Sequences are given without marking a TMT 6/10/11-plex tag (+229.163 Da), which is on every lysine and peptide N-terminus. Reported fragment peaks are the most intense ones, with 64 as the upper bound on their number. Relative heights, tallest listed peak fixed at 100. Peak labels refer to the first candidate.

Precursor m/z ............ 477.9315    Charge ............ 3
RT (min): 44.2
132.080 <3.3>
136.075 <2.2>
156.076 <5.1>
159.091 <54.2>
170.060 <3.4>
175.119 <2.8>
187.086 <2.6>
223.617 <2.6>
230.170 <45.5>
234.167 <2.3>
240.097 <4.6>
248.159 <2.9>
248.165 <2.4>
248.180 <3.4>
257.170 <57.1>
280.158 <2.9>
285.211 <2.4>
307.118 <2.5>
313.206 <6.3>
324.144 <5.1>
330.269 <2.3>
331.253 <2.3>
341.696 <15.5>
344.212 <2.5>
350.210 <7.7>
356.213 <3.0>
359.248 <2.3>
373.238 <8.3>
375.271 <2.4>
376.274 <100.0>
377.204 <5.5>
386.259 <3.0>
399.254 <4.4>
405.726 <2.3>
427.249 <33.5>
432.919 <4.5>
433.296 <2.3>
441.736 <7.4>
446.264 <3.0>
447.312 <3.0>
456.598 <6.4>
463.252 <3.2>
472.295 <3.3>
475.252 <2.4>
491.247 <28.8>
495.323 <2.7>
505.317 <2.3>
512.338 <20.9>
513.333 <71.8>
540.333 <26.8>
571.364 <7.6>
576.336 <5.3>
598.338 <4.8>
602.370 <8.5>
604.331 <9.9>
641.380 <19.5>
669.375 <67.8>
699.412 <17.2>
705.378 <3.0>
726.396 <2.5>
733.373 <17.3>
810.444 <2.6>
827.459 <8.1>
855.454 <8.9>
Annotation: 376.274: y1, 513.333: y2, 257.170: y2 2+, 699.412: y3, 350.210: y3 2+, 377.204: b1, 491.247: b2, 604.331: b3, 733.373: b4, 359.248: y1-NH3, 495.323: y2-H2O, 341.696: y3-NH3 2+, 810.444: y4-H2O, 405.726: y4-H2O 2+, 427.249: b2-CH4SO, 540.333: b3-CH4SO, 669.375: b4-CH4SO, 855.454: b5-CH4SO, 463.252: a2, 576.336: a3, 705.378: a4, 456.598: prec-CH4SO 3+, 324.144: internal WH, 159.091: imm. W, 230.170: cleaved tag
Best candidate: M(ox)NLEWHK
Match probability: 0.99
Could also be: n/a
PTMs: oxidation on M1 | Precursor mass error: -1.3 ppm | Organism: Drosophila melanogaster | Neutral mass: 1430.773 Da

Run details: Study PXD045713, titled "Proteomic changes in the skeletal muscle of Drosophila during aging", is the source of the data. Sample organism: Drosophila melanogaster. The sample: run type: fraction series; strain: w1118; material: thorax (skeletal muscle), male; mixed conditions: age 1 week and 8 weeks; fraction: 4. Enzyme used for proteolysis: trypsin. Instrument = Orbitrap Fusion; fragmentation = HCD.